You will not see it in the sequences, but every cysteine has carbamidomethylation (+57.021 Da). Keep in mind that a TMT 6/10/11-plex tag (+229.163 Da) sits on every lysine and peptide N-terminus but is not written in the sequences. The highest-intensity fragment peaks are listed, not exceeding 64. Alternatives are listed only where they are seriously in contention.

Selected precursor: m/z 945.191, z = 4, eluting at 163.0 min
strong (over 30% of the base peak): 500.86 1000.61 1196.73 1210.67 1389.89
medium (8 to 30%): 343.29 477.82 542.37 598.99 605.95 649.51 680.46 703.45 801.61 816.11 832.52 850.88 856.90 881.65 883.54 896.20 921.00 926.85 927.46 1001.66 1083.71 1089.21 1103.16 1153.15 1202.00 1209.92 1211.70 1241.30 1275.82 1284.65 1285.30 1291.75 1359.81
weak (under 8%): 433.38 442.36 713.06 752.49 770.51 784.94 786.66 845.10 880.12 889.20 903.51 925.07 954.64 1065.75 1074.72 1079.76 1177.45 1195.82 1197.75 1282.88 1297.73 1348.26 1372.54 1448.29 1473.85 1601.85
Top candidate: IPQDSIAEIYNQCEEQGM[Oxidation]ESPLPAEDDNAIR 0.99
Mods: oxidation on M18; Cleavages seen: 19 of 30; Source protein: Nuclear pore complex protein Nup107 (NUP107, P57740); Precursor neutral mass: 3776.735 Da
Explained peaks:
y6: 703.45
y7: 832.52
y8: 903.51
y9: 1000.61
y9^2: 500.86
y11: 1210.67
y11^2: 605.95
y12: 1297.73
y12^2: 649.51
y15^2: 816.11
y16^2: 880.12
y19^2: 1089.21
y20^2: 1153.15
y21^2: 1209.92
y22^2: 1291.75
y23^2: 1348.26
y25^2: 1448.29
b1: 343.29
b5: 770.51
b6: 883.54
b6^2: 442.36
b7: 954.64
b7^2: 477.82
b8: 1083.71
b8^2: 542.37
b9: 1196.73
b9^2: 598.99
b10: 1359.81
b10^2: 680.46
b11: 1473.85
b12: 1601.85
b12^2: 801.61
b13^2: 881.65
b16^2: 1074.72
b17^2: 1103.16
b19^2: 1241.30
b20^2: 1284.65
b22^2: 1389.89
b5-H2O: 752.49
b20-H2O^2: 1275.82
y9 M+1: 1001.66
b9 M+1: 1197.75
y11 M+1: 1211.70

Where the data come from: Source species: Homo sapiens. The sample: run type: fraction series; strain: Jurkat; material: cells; health: T-cell acute lymphoblastic leukemia cell line; time: 4 hours; tmt channels: vehicle (DMSO) x3, ALV1 1 µM, ALV2 1 µM; fraction: 10. Digestion: trypsin. Setup: Orbitrap Fusion Lumos, CID. Low-resolution MS/MS; allow 0.5 m/z on fragment masses.